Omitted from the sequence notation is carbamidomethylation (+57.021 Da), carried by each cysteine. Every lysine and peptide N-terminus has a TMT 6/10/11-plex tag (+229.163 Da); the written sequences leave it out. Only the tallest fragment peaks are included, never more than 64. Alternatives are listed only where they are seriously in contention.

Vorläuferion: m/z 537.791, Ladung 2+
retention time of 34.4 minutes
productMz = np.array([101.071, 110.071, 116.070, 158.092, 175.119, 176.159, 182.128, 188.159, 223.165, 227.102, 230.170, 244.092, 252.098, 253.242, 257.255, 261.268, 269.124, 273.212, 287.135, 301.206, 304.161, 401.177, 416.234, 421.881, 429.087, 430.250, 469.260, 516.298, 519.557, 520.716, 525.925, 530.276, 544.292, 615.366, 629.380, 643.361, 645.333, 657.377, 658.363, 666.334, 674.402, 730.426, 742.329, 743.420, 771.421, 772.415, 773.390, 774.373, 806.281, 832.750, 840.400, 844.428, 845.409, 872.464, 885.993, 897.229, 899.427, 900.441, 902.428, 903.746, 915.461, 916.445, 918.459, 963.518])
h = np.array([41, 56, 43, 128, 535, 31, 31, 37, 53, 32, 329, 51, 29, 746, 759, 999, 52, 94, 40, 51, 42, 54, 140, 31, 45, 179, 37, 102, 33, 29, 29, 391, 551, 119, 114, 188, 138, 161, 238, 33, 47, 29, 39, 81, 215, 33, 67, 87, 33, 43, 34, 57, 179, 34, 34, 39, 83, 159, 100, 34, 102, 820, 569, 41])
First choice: AENINER - high
Mods: only the fixed ones | Cleavages seen: 6 of 6 | Measured neutral mass: 1073.567 Da | Stretches of unproven order: none
Marked peaks: 544.292 = b_3, 175.119 = y_1, 230.170 = cleaved tag, 771.421 = b_5, 430.250 = b_2, 657.377 = b_4, 645.333 = y_5, 158.092 = y_1-NH3, 629.380 = a_4, 516.298 = a_3, 273.212 = a_1, 774.373 = y_6, 743.420 = a_5, 401.177 = y_3-NH3, 301.206 = b_1, 304.161 = y_2, 287.135 = y_2-NH3

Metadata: The sample derives from Mytilus galloprovincialis. Sample conditions: run type: fraction series; material: gills; mixed conditions: control, solvent control (acetone) and TDCPP 10 µg/L at 7 and 28 days; extract: high pH reversed-phase peptide fraction; fraction: fraction 1. The protease used was trypsin. Recorded on LTQ Orbitrap Elite.